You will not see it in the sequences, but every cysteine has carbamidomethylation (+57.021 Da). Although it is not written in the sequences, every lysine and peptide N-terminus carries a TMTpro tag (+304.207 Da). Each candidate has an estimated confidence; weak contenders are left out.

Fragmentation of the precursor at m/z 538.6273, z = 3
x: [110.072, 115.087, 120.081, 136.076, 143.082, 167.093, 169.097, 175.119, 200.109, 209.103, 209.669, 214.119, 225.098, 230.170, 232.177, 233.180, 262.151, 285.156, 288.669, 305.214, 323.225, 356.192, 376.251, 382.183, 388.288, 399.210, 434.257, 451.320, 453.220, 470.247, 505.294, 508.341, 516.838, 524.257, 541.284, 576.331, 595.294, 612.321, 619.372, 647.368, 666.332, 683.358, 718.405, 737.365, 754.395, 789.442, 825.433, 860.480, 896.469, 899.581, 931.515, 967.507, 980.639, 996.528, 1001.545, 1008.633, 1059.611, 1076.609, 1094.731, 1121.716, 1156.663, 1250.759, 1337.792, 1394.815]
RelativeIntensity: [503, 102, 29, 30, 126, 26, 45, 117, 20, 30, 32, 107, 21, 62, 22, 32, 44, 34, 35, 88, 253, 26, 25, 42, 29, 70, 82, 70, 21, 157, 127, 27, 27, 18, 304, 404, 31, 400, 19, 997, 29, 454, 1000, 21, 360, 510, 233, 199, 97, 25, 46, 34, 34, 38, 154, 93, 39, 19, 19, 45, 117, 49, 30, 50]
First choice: EAAAAAAAAAAAHSR (99%)
Mods: only the fixed ones
Molecular formula: C61[13C]7H113N21[15N]2O22
Error: -0.3 ppm
Intensity explained: 82%
Organism: Python bivittatus
Measured neutral mass: 1612.860 Da
Residues the ladder does not order: none
Fragment matches: 110.072 -> H immonium | 115.087 -> AA-CO internal | 143.082 -> AA internal | 175.119 -> y1+ | 200.109 -> y3++ | 209.103 -> AH internal | 214.119 -> AAA internal | 225.098 -> HS internal | 262.151 -> y2+ | 285.156 -> AAAA internal | 305.214 -> whole tag | 382.183 -> y3-NH3+ | 399.210 -> y3+ | 434.257 -> b1+ | 453.220 -> y4-NH3+ | 470.247 -> y4+ | 505.294 -> b2+ | 524.257 -> y5-NH3+ | 541.284 -> y5+ | 576.331 -> b3+ | 595.294 -> y6-NH3+ | 612.321 -> y6+ | 619.372 -> a4+ | 647.368 -> b4+ | 666.332 -> y7-NH3+ | 683.358 -> y7+ | 718.405 -> b5+ | 737.365 -> y8-NH3+ | 754.395 -> y8+ | 789.442 -> b6+ | 825.433 -> y9+ | 860.480 -> b7+ | 896.469 -> y10+ | 931.515 -> b8+ | 967.507 -> y11+

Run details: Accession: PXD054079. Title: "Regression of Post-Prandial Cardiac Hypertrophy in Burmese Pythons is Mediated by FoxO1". Sample origin: Python bivittatus. The sample: material: heart ventricle tissue; mixed: pooled feeding timepoints (TMT multiplex). Digestion was done with trypsin. Note that the instrument was Q Exactive HF-X. Multiply charged fragments may be listed at their singly charged m/z, since the data were charge-deconvoluted.